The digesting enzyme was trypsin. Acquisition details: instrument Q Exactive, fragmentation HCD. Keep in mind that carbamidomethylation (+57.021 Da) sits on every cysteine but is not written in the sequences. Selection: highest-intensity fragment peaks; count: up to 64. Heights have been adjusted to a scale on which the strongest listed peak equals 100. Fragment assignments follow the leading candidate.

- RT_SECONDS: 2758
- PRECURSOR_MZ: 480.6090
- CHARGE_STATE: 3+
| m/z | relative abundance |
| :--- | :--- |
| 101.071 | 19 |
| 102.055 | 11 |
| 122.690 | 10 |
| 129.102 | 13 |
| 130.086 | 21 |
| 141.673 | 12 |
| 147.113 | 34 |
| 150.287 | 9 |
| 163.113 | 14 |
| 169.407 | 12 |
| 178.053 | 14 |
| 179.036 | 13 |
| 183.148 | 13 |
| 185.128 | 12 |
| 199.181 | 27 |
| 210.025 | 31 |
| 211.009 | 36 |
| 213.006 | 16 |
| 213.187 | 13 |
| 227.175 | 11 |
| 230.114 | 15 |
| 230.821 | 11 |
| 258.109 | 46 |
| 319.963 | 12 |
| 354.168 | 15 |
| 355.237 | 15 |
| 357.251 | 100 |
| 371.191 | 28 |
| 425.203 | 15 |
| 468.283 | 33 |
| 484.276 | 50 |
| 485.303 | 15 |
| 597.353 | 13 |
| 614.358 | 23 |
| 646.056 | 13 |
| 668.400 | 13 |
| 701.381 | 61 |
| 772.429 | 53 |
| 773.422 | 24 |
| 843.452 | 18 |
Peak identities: [(147.113, "y1 +K"), (357.251, "y3 +PL"), (485.303, "y4 +Q"), (614.358, "y5 +E"), (701.381, "y6 +S"), (772.429, "y7 +A"), (843.452, "y8 +A"), (227.175, "b2 +LL"), (355.237, "b3 +Q"), (484.276, "b4 +E"), (597.353, "b5 +L"), (668.400, "b6 +A"), (129.102, "y1-H2O"), (130.086, "y1-NH3"), (468.283, "y4-NH3"), (199.181, "a2"), (185.128, "int. LA"), (230.114, "int. AAS"), (258.109, "int. QE"), (371.191, "int. LQE"), (101.071, "imm Q"), (102.055, "imm E")]
Candidate peptides:
1. LLQELAASEQPLK (firm)
Mods: none
Matched intensity: 69%
Bond coverage: 10 of 12
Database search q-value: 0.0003
Order taken from the database: P11-L12